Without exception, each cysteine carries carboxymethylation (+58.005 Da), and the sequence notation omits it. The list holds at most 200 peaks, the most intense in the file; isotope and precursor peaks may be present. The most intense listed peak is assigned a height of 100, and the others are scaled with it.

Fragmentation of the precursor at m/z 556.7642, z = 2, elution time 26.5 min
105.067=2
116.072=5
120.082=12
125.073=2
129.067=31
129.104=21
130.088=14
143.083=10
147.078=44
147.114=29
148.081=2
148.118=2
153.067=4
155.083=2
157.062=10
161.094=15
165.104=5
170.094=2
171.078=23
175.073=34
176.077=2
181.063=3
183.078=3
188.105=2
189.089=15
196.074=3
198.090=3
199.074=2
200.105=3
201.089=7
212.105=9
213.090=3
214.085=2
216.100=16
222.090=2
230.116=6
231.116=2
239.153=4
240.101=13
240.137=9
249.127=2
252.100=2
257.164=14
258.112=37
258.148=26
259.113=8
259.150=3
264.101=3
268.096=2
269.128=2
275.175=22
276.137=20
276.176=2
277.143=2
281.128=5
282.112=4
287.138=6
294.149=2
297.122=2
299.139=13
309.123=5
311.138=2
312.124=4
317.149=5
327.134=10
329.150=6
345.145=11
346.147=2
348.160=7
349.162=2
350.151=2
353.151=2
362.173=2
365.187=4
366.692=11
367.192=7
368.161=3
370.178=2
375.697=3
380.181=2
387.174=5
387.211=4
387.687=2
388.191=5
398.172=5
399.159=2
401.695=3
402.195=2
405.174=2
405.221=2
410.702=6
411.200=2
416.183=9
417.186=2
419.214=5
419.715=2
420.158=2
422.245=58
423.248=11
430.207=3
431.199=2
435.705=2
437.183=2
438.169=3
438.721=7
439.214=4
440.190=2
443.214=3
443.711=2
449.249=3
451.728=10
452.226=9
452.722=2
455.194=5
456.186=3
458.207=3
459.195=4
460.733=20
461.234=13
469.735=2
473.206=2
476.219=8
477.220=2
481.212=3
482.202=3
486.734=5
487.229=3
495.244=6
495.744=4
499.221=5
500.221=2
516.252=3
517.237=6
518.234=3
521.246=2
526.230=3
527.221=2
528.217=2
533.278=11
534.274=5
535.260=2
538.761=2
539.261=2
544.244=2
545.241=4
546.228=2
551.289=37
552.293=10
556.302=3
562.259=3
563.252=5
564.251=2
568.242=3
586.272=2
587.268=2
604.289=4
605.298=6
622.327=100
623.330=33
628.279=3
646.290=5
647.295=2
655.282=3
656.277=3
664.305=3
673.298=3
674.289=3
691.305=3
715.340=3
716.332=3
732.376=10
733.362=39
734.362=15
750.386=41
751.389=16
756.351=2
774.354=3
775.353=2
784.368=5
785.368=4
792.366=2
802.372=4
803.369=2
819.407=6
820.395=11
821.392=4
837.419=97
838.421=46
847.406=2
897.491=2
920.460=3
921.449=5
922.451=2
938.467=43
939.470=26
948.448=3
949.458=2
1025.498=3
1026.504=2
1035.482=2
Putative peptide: SSTSQAEFQK (confidence 99%)
Modified residues: none
Bond coverage: 9 of 9
Neutral mass: 1111.514 Da
Residues whose order the peaks leave open: none
Marked peaks:
622.327  y(5)
837.419  y(7)
422.245  y(3)
838.421  y(7) M+1
147.078  a(2)
938.467  y(8)
750.386  y(6)
733.362  y(6)-NH3
258.112  b(3)-H2O
551.289  y(4)
175.073  b(2)
623.330  y(5) M+1
147.114  y(1)
258.148  y(2)-NH3
939.470  y(8) M+1
171.078  internal-ST-H2O
275.175  y(2)
129.104  y(1)-H2O
460.733  y(8)-H2O++
276.137  internal-FQ
751.389  y(6) M+1
216.100  internal-SQ
189.089  internal-ST
161.094  internal-ST-CO
734.362  y(6)-NH3 M+1
130.088  y(1)-NH3
257.164  y(2)-H2O
299.139  internal-TSQ-H2O
461.234  y(8)-H2O++ M+1
120.082  immonium F
345.145  b(4)-H2O
423.248  y(3) M+1
533.278  y(4)-H2O
820.395  y(7)-NH3
366.692  y(6)-H2O++
732.376  y(6)-H2O
552.293  y(4) M+1
157.062  b(2)-H2O
416.183  internal-SQAE
476.219  internal-QAEF
259.113  b(3)-H2O M+1
348.160  internal-AEF
201.089  internal-AE
367.192  y(6)-H2O++ M+1
819.407  y(7)-H2O
287.138  internal-SQA
605.298  y(5)-NH3
410.702  y(7)-NH3++
329.150  internal-QAE
419.214  y(7)++
921.449  y(8)-NH3
317.149  internal-TSQ
821.392  y(7)-NH3 M+1
200.105  internal-QA
375.697  y(6)++
1025.498  y(9)
198.090  internal-SQ-H2O
920.460  y(8)-H2O
562.259  b(6)
183.078  internal-AE-H2O
259.150  y(2)-NH3 M+1
419.715  y(7)++ M+1
405.221  y(3)-NH3
473.206  b(5)-H2O
188.105  internal-SQ-CO
411.200  y(7)-NH3++ M+1
269.128  internal-SQA-H2O
1026.504  y(9) M+1
346.147  b(4)-H2O M+1
469.735  y(8)++
148.081  a(2) M+1
311.138  internal-QAE-H2O
176.077  b(2) M+1
477.220  internal-QAEF M+1
276.176  y(2) M+1
922.451  y(8)-NH3 M+1
544.244  b(6)-H2O
277.143  internal-FQ M+1
349.162  internal-AEF M+1
417.186  internal-SQAE M+1
148.118  y(1) M+1

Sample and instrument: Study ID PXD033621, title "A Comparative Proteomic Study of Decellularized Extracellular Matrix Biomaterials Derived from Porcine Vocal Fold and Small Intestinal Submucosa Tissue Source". The sample was taken from Sus scrofa. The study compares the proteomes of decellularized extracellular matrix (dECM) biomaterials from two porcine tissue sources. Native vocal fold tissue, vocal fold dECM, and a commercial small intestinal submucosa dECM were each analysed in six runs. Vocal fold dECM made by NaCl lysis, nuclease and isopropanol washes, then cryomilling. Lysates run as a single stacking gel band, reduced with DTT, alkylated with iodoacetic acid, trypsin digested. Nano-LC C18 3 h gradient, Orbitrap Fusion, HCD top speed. Sample conditions: material: small intestinal submucosa; treatment: decellularized (commercial). Digestion protease: trypsin. Mass spectrometer: Orbitrap Fusion.